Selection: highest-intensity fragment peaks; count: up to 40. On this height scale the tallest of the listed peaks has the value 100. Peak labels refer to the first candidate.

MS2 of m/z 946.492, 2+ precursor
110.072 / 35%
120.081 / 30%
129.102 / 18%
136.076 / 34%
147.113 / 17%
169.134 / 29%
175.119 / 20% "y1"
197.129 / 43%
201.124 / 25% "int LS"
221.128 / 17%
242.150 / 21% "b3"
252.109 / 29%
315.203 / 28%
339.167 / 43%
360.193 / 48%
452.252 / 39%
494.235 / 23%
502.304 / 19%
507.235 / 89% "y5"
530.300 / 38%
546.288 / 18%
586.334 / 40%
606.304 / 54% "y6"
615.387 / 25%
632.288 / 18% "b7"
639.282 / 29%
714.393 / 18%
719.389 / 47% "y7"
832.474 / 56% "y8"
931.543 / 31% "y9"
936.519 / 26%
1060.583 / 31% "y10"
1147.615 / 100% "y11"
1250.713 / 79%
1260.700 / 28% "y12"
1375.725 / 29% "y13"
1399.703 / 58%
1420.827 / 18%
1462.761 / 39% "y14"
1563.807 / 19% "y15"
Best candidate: AGLSTSDISEVLLVGGMSR
Confidence: very high, 99%
Not ruled out: nothing close
Mods: none; Monoisotopic mass: 1890.9721 Da; Matched intensity: 43%; Backbone bonds with an ion: 13 of 18; Organism: Saccharomyces cerevisiae; Measured neutral mass: 1890.969 Da

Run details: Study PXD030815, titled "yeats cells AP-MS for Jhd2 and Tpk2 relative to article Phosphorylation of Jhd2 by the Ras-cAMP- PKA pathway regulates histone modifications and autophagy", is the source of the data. Taxonomy: Saccharomyces cerevisiae. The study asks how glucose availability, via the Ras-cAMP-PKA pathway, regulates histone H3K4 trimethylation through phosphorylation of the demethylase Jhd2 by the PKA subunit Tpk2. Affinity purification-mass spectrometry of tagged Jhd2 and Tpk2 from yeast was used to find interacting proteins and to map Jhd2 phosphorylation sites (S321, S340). The sample: material: affinity-purified protein complexes from cell lysate; medium: YPD rich medium; time: grown to OD600 1.0; extract: anti-FLAG or IgG bead affinity purification, on-bead trypsin digest. The protease here was trypsin. MS instrument: Q Exactive HF | fragmentation: HCD.